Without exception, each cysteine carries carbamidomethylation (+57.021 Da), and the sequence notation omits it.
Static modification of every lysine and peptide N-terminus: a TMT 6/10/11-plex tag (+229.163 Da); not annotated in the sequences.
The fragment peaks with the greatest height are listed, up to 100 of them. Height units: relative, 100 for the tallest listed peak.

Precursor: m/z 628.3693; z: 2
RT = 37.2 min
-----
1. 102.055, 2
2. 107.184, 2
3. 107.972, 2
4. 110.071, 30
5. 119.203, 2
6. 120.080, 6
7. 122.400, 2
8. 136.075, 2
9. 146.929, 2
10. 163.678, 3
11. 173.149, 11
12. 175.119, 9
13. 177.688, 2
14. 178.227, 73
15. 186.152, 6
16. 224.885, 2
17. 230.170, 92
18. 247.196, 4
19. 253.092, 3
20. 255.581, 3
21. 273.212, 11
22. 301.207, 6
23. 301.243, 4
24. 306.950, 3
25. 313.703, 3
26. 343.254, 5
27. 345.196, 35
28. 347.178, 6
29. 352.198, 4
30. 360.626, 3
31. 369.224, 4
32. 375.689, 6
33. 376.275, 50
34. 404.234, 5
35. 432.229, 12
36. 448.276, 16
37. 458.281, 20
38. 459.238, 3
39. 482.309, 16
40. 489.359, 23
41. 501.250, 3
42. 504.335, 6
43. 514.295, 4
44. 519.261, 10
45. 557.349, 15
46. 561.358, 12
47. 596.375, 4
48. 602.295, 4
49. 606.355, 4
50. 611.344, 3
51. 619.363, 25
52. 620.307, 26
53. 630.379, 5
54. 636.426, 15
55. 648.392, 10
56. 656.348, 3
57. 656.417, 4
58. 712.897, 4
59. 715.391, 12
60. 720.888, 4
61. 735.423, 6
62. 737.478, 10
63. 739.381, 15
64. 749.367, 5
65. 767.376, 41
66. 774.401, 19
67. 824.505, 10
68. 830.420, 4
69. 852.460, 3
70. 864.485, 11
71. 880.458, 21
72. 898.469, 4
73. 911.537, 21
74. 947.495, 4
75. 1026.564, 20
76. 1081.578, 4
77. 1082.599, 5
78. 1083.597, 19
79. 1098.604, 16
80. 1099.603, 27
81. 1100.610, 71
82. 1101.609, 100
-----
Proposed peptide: DSSTFLK
Confidence in the match: confident
Other candidates: n/a
Chemical formula: C51[13C]8H96N10[15N]2O17; Monoisotopic mass: 1254.7225 Da; Measured neutral mass: 1254.724 Da; Order not fixed by the main ion series: none
Annotated peaks:
| m/z | ion |
|---|---|
| 120.080 | F immonium |
| 230.170 | intact tag |
| 345.196 | b1 |
| 376.275 | y1 |
| 404.234 | a2 |
| 432.229 | b2 |
| 489.359 | y2 |
| 501.250 | b3-H2O |
| 519.261 | b3 |
| 602.295 | b4-H2O |
| 619.363 | precursor-H2O(2+) |
| 620.307 | b4 |
| 636.426 | y3 |
| 737.478 | y4 |
| 739.381 | a5 |
| 749.367 | b5-H2O |
| 767.376 | b5 |
| 824.505 | y5 |
| 852.460 | a6 |
| 880.458 | b6 |
| 911.537 | y6 |

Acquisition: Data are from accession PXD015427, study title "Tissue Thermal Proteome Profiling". Material from Rattus norvegicus was analysed. Proteolysis was carried out with trypsin. MS/MS on Q Exactive, fragmentation by HCD.